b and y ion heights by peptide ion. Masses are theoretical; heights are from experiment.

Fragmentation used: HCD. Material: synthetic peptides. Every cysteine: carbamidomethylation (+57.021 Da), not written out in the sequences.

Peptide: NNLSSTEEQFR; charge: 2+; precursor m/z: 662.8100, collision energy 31
1) 175.119   32 (y1)
2) 229.093   69 (b2)
3) 342.177   27 (b3)
4) 450.246   7 (y3)
5) 579.289   12 (y4)
6) 708.331   13 (y5)
7) 809.379   17 (y6)
8) 896.411   50 (y7)
9) 983.443   100 (y8)
10) 1096.527   30 (y9)

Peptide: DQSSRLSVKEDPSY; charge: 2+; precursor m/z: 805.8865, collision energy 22
1) 244.093   3 (b2)
2) 269.113   3 (y2)
3) 366.166   100 (y3)
4) 481.193   11 (y4)
5) 565.794   5 (b10^2)
6) 610.235   4 (y5)
7) 623.307   30 (b11^2)
8) 671.833   4 (b12^2)
9) 684.344   2 (y12^2)
10) 715.350   21 (b13^2)
11) 738.330   10 (y6)
12) 748.373   66 (y13^2)
13) 774.374   3 (b7)
14) 873.442   13 (b8)
15) 1001.537   9 (b9)
16) 1130.580   9 (b10)
17) 1245.607   48 (b11)

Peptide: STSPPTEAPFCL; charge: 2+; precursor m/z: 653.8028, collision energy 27
1) 132.102   11 (y1)
2) 189.087   4 (b2)
3) 292.133   87 (y2)
4) 439.201   7 (y3)
5) 536.254   100 (y4)
6) 607.291   55 (y5)
7) 700.315   28 (b7)
8) 736.333   7 (y6)
9) 771.352   55 (b8)
10) 868.405   5 (b9)
11) 934.434   15 (y8)
12) 1015.473   31 (b10)
13) 1031.487   39 (y9)
14) 1118.519   4 (y10)
15) 1175.504   6 (b11)

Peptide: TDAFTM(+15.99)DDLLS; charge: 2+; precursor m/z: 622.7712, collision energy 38
1) 106.050   48 (y1)
2) 217.082   100 (b2)
3) 219.134   46 (y2)
4) 288.119   74 (b3)
5) 435.187   21 (b4)
6) 536.235   28 (b5)
7) 913.324   31 (b8)

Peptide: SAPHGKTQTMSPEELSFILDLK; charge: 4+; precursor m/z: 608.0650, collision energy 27
1) 147.113   5 (y1)
2) 260.197   21 (y2)
3) 374.734   7 (y6^2)
4) 375.224   12 (y3)
5) 393.188   4 (b4)
6) 418.250   4 (y7^2)
7) 451.547   3 (b13^3)
8) 474.792   3 (y8^2)
9) 488.308   32 (y4)
10) 494.561   3 (b14^3)
11) 532.256   2 (b15^3)
12) 561.267   8 (b16^3)
13) 563.769   26 (b11^2)
14) 601.392   46 (y5)
15) 612.296   4 (b12^2)
16) 676.817   42 (b13^2)
17) 741.338   100 (b14^2)
18) 748.460   48 (y6)
19) 781.407   3 (y21^3)
20) 797.880   20 (b15^2)
21) 835.492   67 (y7)
22) 841.396   10 (b16^2)
23) 914.930   6 (b17^2)
24) 948.576   10 (y8)
25) 971.472   6 (b18^2)
26) 1039.499   4 (b10)
27) 1077.619   4 (y9)
28) 1126.531   7 (b11)